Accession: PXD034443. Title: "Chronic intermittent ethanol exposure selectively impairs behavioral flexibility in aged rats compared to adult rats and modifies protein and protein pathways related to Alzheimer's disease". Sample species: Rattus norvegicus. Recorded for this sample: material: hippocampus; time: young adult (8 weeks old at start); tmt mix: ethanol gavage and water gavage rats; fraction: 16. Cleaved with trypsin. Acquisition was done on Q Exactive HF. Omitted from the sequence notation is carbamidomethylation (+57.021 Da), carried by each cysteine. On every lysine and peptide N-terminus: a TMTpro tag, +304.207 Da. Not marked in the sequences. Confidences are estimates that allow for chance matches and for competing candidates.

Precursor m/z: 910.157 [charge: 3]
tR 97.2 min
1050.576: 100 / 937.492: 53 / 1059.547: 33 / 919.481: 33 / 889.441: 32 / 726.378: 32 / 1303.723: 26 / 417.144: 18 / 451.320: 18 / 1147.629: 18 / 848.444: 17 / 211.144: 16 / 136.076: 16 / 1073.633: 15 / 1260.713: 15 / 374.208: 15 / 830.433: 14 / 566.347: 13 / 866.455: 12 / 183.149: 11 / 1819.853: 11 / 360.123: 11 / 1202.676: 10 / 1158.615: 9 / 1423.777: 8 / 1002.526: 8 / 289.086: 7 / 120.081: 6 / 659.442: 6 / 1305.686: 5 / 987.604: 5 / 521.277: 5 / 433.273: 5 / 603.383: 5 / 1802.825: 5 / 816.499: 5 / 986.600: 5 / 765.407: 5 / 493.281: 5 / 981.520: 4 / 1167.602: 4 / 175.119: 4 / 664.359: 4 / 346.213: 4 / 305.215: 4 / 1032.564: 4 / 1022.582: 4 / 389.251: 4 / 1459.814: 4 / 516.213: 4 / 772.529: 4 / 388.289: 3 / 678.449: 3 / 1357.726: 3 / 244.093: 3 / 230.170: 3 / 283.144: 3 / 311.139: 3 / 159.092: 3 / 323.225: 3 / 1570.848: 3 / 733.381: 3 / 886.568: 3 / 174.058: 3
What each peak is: 451.320 y1, 566.347 y2, 726.378 y3, 889.441 y4, 1002.526 y5, 1059.547 y6, 1158.615 y7, 1305.686 y8, 433.273 b1, 664.359 b4, 765.407 b5, 866.455 b6, 937.492 b7, 1050.576 b8, 1147.629 b9, 1260.713 b10, 1423.777 b11, 1570.848 b12, 521.277 y6-H2O++, 848.444 b6-H2O, 919.481 b7-H2O, 1032.564 b8-H2O, 1022.582 a8, 183.149 LP-CO internal, 211.144 LP internal, 283.144 YF-CO internal, 311.139 YF internal, 374.208 PLY internal, 120.081 immonium F, 136.076 immonium Y, 305.215 intact tag
Assignment: QSGSTTALPLYFVGLYCDK, high, 99%
PTMs: only the fixed ones
Calculated mass: 2727.4439 Da
Taxon: Rattus norvegicus
Precursor neutral mass: 2727.449 Da
Order not shown by the fragments: S2-S4